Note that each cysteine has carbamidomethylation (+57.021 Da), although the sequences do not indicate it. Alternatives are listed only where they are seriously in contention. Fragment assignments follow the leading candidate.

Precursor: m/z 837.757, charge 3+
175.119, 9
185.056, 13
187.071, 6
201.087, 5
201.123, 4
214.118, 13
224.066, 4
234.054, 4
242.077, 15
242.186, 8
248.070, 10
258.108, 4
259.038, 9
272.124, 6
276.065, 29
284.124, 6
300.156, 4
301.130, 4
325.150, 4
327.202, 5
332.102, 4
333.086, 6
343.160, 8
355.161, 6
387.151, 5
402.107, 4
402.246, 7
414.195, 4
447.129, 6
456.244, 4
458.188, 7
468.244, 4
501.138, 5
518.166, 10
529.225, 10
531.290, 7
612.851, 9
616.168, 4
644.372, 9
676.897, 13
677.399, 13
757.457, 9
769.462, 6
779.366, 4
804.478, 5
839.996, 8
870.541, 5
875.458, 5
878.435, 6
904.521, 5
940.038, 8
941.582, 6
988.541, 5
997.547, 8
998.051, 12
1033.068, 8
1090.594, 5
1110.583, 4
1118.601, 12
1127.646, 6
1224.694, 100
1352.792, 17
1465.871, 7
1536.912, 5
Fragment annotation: 175.119 y1 | 187.071 internal AD | 201.087 internal AE | 214.118 internal AAA | 242.186 internal LK | 248.070 a2 | 258.108 internal ADA | 272.124 internal AEA | 276.065 b2 | 284.124 internal PGE | 327.202 internal AAAL | 332.102 internal CGN | 333.086 b3 | 343.160 internal AEAA | 355.161 internal PGEA | 387.151 internal ADAE | 402.246 y3 | 447.129 b4 | 468.244 internal PGEAL | 501.138 b5-NH3 | 518.166 b5 | 531.290 y4 | 612.851 y11++ | 616.168 b6-NH3 | 644.372 y5 | 676.897 y12++ | 677.399 y12++ iso1 | 757.457 y6 | 804.478 y15++ | 839.996 y16++ | 870.541 y7 | 904.521 y17++ | 940.038 y18++ | 941.582 y8 | 988.541 y19-H2O++ | 997.547 y19++ | 998.051 y19++ iso1 | 1033.068 y20++ | 1118.601 y22++ | 1127.646 y10 | 1224.694 y11 | 1352.792 y12 | 1465.871 y13 | 1536.912 y14
Peptide call: DCGNADAEAAALKPGEALLLENLR
Estimated confidence: 99%
Modified residues: only the fixed ones
Chemical formula: C105H175N31O38S
Intensity explained: 79%
Observed mass: 2510.249 Da
Order not shown by the fragments: D1-C2, G15-E16, N22-L23

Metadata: For digestion, trypsin was used. The measurements used Q Exactive as the mass spectrometer and HCD for fragmentation.